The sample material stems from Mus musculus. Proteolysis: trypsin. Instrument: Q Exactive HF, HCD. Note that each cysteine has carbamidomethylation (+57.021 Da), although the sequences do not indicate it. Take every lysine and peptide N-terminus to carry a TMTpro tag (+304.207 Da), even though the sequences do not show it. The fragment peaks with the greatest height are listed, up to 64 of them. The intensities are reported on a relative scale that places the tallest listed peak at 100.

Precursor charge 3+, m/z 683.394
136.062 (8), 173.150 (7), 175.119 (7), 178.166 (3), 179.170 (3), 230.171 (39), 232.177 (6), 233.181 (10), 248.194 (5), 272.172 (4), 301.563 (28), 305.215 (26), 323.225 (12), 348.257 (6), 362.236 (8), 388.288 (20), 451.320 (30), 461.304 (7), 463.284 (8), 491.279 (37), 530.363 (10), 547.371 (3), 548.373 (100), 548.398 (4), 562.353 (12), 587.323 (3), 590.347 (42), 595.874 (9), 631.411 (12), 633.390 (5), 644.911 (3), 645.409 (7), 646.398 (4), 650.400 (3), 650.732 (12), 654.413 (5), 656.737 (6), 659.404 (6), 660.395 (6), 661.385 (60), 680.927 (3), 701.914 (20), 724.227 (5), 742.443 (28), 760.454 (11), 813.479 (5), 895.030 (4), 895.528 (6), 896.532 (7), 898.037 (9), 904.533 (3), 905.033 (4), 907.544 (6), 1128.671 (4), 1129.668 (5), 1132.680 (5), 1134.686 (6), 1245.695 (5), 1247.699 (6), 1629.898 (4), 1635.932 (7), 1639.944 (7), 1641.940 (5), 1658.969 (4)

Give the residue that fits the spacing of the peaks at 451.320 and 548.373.
Spacing 97.053 -> proline (P), residue mass 97.053.

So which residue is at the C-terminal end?
K, lysine.

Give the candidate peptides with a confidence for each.
GEVAPKET[Phospho]PK
Match confidence: almost certain
Not ruled out: none

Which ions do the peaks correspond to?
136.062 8 ?
173.150 7 ?
175.119 7 ?
178.166 3 ?
179.170 3 ?
230.171 39 ?
232.177 6 ?
233.181 10 ?
248.194 5 ?
272.172 4 ?
301.563 28 ?
305.215 26 intact tag
323.225 12 ?
348.257 6 ?
362.236 8 b1
388.288 20 ?
451.320 30 y1
461.304 7 ?
463.284 8 a2
491.279 37 b2
530.363 10 y2-H2O
547.371 3 ?
548.373 100 y2
548.398 4 ?
562.353 12 a3
587.323 3 ?
590.347 42 b3
595.874 9 b6 2+
631.411 12 y3-H3PO4
633.390 5 a4
644.911 3 ?
645.409 7 y6-H3PO4 2+
646.398 4 ?
650.400 3 ?
650.732 12 precursor-H3PO4 3+
654.413 5 ?
656.737 6 ?
659.404 6 int. PKE
660.395 6 b7 2+
661.385 60 b4
680.927 3 y7-H3PO4 2+
701.914 20 b8-H3PO4 2+
724.227 5 ?
742.443 28 ?
760.454 11 y4-H3PO4
813.479 5 ?
895.030 4 ?
895.528 6 ?
896.532 7 ?
898.037 9 ?
904.533 3 ?
905.033 4 ?
907.544 6 ?
1128.671 4 ?
1129.668 5 ?
1132.680 5 ?
1134.686 6 ?
1245.695 5 ?
1247.699 6 ?
1629.898 4 ?
1635.932 7 ?
1639.944 7 ?
1641.940 5 ?
1658.969 4 ?

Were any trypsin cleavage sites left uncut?
Count: 1. Location: after K6.